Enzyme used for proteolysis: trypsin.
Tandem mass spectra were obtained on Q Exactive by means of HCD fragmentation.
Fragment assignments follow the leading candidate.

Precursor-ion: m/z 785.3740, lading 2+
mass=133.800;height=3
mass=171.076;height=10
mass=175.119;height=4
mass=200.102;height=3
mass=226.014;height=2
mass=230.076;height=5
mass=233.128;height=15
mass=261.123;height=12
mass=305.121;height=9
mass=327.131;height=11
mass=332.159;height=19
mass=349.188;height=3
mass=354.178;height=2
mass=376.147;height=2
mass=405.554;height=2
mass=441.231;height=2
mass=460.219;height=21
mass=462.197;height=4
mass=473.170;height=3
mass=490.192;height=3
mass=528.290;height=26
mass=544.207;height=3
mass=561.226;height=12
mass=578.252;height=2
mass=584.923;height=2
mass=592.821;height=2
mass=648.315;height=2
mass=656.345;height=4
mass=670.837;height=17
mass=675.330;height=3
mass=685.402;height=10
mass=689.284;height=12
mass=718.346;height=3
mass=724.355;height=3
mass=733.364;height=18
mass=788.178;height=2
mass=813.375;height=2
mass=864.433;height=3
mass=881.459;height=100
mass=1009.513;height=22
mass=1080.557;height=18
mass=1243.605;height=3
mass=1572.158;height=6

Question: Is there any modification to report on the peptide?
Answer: The answer is no.

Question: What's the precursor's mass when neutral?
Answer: 1568.733 Da, where the mass equals 2 times (m/z − 1.00728).

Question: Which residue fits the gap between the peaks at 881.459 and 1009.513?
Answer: With a residue mass of 128.059, glutamine (Q) matches the gap of 128.054.

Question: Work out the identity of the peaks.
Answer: 175.119 [y1]; 528.290 [y4]; 656.345 [y5]; 881.459 [y7]; 441.231 [y7 2+]; 1009.513 [y8]; 1080.557 [y9]; 1243.605 [y10]; 670.837 [y11 2+]; 230.076 [b2]; 327.131 [b3]; 490.192 [b4]; 561.226 [b5]; 689.284 [b6]; 864.433 [y7-NH3]; 473.170 [b4-NH3]; 544.207 [b5-NH3]; 462.197 [a4]; 200.102 [int. AQ]; 233.128 [int. PY-CO]; 261.123 [int. PY]; 332.159 [int. PYA]; 354.178 [int. QPQ]; 376.147 [int. DPY]; 460.219 [int. PYAQ]

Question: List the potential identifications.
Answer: NDPYAQPQQPQQR 0.99

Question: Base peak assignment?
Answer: The ion y7 gives the peak at m/z 881.459; it corresponds to the last 7 residues (PQQPQQR), charge 1+.

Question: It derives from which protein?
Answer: Cuticular protein (PSYICH_LOCUS275, A0A9P0CGM0), residues 164 to 176.

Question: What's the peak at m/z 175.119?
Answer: m/z: 175.119 | Ion: y1 | Description: the last residue (R), charge 1+

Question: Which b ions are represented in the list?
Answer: b2, b3, b4, b5 and b6.